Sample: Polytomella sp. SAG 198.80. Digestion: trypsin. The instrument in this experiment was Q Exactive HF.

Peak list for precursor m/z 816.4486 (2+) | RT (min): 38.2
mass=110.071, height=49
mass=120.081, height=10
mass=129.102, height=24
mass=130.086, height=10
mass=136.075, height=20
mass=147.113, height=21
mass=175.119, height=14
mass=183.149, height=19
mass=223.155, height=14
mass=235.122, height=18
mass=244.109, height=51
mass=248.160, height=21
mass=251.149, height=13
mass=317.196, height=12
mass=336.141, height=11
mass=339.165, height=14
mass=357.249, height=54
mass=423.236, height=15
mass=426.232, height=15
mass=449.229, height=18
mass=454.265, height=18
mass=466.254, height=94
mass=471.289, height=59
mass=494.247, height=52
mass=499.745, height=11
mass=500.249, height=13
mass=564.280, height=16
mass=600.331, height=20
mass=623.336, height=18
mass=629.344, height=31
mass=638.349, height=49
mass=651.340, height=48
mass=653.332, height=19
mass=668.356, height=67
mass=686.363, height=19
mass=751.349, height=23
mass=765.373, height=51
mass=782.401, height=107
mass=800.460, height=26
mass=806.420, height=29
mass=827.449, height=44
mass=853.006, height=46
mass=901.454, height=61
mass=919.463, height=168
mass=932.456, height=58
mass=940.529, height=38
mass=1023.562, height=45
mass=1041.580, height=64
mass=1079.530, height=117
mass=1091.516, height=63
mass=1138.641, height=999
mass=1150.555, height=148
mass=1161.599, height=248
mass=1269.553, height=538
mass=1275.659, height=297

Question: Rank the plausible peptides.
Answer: GWLHPTLNLENPIK
How sure: 99%

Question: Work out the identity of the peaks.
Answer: 110.071 immonium H | 129.102 y1-H2O | 130.086 y1-NH3 | 147.113 y1 | 223.155 int LH-CO | 244.109 b2 | 251.149 int LH | 357.249 y3 | 426.232 int PTLN | 454.265 y4-NH3 | 466.254 a4 | 471.289 y4 | 494.247 b4 | 600.331 y5 | 629.344 y11-H2O^2+ | 638.349 y11^2+ | 668.356 int PTLNLE | 827.449 y7 | 901.454 b8-H2O | 919.463 b8 | 940.529 y8 | 1023.562 y9-H2O | 1041.580 y9 | 1138.641 y10 | 1161.599 b10 | 1275.659 b11